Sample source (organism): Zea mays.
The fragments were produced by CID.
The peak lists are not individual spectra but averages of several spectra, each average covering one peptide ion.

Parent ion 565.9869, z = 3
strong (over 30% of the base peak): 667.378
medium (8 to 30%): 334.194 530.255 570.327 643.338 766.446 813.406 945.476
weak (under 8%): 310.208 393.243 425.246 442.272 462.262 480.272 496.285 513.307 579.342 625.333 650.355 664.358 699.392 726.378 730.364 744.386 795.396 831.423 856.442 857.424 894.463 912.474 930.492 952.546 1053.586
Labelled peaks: 310.208 [int(PVL)], 334.194 [y7²⁺], 425.246 [y4-NH3], 442.272 [y4], 496.285 [y5-NH3], 513.307 [y5], 530.255 [b5], 570.327 [y6], 625.333 [b6-H2O], 643.338 [b6], 650.355 [y7-NH3], 667.378 [y7], 726.378 [b7-H2O], 744.386 [b7], 766.446 [y8], 813.406 [b8-H2O], 831.423 [b8], 912.474 [b9-H2O], 930.492 [b9], 952.546 [y10], 1053.586 [y11]
First choice: MTTPVLTSVVPGAGPLR [99%]
Modified residues: none
Calculated mass: 1694.9389 Da
Explained intensity: 82%
Cleavages seen: 9 of 16